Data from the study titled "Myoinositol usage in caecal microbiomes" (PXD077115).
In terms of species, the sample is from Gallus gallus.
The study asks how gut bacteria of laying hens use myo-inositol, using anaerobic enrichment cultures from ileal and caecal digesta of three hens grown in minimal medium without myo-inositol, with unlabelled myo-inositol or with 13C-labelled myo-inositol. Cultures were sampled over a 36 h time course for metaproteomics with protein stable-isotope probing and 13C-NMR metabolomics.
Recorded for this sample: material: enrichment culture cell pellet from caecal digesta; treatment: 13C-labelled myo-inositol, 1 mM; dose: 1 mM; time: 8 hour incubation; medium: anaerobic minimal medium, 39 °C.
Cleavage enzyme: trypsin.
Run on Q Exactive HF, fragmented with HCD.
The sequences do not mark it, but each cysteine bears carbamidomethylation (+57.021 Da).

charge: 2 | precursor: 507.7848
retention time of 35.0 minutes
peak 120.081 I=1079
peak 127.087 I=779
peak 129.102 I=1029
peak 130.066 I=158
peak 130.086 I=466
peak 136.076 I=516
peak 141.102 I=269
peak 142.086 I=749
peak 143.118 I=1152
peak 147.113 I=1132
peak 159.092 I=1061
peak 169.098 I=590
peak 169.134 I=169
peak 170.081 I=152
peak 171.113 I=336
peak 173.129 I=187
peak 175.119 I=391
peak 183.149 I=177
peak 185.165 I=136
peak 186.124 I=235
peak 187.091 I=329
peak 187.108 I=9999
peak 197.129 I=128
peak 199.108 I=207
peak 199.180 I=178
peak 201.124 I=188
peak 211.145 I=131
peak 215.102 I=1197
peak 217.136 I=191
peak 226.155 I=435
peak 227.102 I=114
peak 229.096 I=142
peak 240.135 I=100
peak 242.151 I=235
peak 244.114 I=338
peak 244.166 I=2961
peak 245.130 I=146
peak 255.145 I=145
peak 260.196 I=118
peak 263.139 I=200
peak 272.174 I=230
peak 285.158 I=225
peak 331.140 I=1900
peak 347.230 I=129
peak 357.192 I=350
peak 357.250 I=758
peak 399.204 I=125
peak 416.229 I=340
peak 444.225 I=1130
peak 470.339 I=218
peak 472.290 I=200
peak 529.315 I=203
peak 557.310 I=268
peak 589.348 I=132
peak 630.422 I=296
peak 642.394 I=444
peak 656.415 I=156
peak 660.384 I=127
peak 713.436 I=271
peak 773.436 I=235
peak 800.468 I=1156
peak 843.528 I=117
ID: DVSGWILPK
Confidence: 99%
Mods: none; Molecular formula: C48H75N11O13; Theoretical neutral mass: 1013.5546 Da; Precursor error: +0.5 ppm; Explained intensity: 66%; Bond coverage: 7 of 8; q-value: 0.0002; Protein match: Methanethiol oxidase (LOC425662, A0A8V1AEM5); Residues whose order the peaks leave open: D1-V2
Assignments:
129.102	y1-H2O
130.086	y1-NH3
147.113	y1
159.092	immonium W
183.149	internal LP-CO
187.108	a2
211.145	internal LP
215.102	b2
226.155	y2-H2O
244.166	y2
331.140	internal SGW
357.192	internal GWI
357.250	y3
444.225	internal SGWI
470.339	y4
656.415	y5
713.436	y6
800.468	y7